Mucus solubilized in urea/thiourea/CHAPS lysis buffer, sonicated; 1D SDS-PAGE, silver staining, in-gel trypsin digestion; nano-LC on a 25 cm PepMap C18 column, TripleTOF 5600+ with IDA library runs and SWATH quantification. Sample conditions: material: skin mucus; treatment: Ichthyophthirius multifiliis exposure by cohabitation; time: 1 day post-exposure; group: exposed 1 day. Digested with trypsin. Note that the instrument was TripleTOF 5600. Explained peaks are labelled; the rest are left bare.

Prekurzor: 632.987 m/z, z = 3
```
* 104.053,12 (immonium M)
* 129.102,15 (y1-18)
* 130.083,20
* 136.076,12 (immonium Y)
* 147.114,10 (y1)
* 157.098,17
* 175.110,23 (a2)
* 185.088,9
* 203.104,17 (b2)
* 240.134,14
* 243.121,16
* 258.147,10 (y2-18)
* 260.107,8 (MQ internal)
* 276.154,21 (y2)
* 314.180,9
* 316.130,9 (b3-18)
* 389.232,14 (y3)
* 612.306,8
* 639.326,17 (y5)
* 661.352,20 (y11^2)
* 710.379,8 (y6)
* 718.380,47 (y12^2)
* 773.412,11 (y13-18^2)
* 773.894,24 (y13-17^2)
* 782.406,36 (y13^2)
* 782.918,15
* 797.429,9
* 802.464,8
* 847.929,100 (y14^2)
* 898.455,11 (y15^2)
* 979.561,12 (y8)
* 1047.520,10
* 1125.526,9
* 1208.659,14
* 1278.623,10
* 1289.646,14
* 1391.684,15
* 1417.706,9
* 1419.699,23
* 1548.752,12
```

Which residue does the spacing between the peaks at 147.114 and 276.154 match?
The distance between the peaks is 129.040, which fits the residue mass of glutamate (E), 129.043.

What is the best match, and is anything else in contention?
1) TTMQNLNDRLASYLEK [0.99]

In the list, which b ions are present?
b2.

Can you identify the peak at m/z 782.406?
The signal at m/z 782.406 is annotated y13^2: the last 13 residues (QNLNDRLASYLEK), charge 2+.

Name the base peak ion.
It is y14^2 at m/z 847.929: the last 14 residues (MQNLNDRLASYLEK), charge 2+.

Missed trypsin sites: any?
Missed cleavages: 1; C-terminal to R9.